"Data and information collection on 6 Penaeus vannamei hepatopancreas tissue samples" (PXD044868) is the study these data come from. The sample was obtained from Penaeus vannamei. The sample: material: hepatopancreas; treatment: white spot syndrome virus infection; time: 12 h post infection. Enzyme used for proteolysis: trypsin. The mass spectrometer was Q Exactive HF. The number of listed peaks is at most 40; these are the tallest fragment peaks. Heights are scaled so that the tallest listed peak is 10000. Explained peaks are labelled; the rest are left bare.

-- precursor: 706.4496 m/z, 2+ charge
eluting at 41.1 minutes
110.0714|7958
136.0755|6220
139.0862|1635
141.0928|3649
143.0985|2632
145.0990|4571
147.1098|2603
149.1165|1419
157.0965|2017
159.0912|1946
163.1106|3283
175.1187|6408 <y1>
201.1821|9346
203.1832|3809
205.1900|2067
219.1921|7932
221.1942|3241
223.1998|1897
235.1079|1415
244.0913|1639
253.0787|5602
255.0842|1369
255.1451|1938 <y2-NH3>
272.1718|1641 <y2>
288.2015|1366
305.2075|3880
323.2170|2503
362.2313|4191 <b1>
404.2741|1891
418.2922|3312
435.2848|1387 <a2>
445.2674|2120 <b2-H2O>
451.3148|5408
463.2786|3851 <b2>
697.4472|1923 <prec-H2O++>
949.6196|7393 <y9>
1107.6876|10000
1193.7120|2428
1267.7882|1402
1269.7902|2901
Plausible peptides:
1. [iTRAQ8plex]-GTPVVVVLAPR (0.90)
Molecular formula: C58[13C]7H114N17[15N]O16; Error: -1.3 ppm; Matched intensity: 22%; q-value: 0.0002; Source protein: phospholipase D (C7M84_008512, A0A3R7PIK3); Protein's organism: Penaeus vannamei; Neutral mass: 1410.885 Da; Order not fixed by the main ion series: P3-A9